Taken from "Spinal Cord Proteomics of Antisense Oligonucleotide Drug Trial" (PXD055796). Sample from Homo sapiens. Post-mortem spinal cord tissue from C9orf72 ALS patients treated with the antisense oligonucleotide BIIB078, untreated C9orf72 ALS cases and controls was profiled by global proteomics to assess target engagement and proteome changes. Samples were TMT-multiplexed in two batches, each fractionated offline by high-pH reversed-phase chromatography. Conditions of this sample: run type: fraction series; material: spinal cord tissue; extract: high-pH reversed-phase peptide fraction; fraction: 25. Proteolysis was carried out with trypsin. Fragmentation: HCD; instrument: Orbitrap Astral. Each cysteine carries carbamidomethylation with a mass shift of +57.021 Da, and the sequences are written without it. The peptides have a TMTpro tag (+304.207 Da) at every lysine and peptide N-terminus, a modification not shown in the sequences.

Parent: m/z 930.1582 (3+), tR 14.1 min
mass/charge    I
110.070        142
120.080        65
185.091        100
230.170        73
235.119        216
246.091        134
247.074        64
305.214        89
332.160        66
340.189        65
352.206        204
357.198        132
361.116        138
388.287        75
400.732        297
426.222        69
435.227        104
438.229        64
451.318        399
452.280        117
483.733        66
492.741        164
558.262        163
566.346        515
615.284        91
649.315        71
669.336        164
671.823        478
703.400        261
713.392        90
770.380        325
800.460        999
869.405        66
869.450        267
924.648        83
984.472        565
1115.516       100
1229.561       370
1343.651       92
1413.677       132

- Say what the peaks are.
  y1 +K = 451.318, y2 +D = 566.346, y3 +H = 703.400, y3^2 = 352.206, y4 +P = 800.460, y4^2 = 400.732, b1 +F = 452.280, b3 +GC = 669.336, b4 +T = 770.380, b5 +V = 869.450, b6 +D = 984.472, b7 +M = 1115.516, b8 +N = 1229.561, b10 +IA = 1413.677, PH internal = 235.119, MN internal = 246.091, DM internal = 247.074, DMN internal = 361.116, Imm-H = 110.070, Imm-F = 120.080, tag ion = 305.214

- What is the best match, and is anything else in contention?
  1. FGCTVDMNIALTTFIPHDK (99%)

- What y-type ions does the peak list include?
  y1, y2, y3 and y4.